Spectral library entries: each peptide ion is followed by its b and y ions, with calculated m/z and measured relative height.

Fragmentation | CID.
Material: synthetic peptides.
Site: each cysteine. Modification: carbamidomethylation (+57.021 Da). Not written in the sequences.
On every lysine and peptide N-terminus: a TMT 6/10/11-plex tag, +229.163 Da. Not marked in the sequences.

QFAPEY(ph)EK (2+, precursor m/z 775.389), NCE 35
358.229(270) b1
376.276(140) y1
487.725(30) y5^2
505.318(510) y2
576.334(780) b3
673.387(10) b4
748.348(120) y3
802.430(100) b5
877.391(30) y4
974.443(1000) y5
1045.480(380) y6
1174.502(110) b7
1192.549(240) y7

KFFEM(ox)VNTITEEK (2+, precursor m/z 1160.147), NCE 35
376.276(605) y1
475.274(239) y6^2
505.318(605) y2
532.295(56) y7^2
587.428(690) b1
628.859(113) b6^2
634.361(225) y3
685.881(28) b7^2
734.497(310) b2
735.409(1000) y4
736.405(141) b8^2
792.947(70) b9^2
848.493(253) y5
866.937(56) y12^2
881.565(268) b3
907.992(42) b11^2
949.540(380) y6
972.513(155) b12^2
1010.608(718) b4
1063.583(296) y7
1162.652(42) y8
1256.711(183) b6
1309.687(211) y9
1370.754(141) b7
1438.730(99) y10
1471.802(268) b8
1584.886(338) b9
1585.798(239) y11
1685.934(127) b10
1732.866(338) y12
1814.976(253) b11
1944.019(211) b12

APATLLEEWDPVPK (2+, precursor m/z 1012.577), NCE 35
301.207(20) b1
376.276(40) y1
469.297(20) b3
473.328(740) y2
570.345(40) b4
572.397(10) y3
669.450(640) y4
683.429(70) b5
784.477(50) y5
796.513(80) b6
862.477(20) y13^2
925.556(120) b7
970.556(60) y6
1054.598(160) b8
1099.599(50) y7
1228.641(50) y8
1240.677(100) b9
1341.725(40) y9
1355.704(1000) b10
1452.757(20) b11
1454.809(20) y10
1551.826(230) b12
1555.857(10) y11
1723.947(80) y13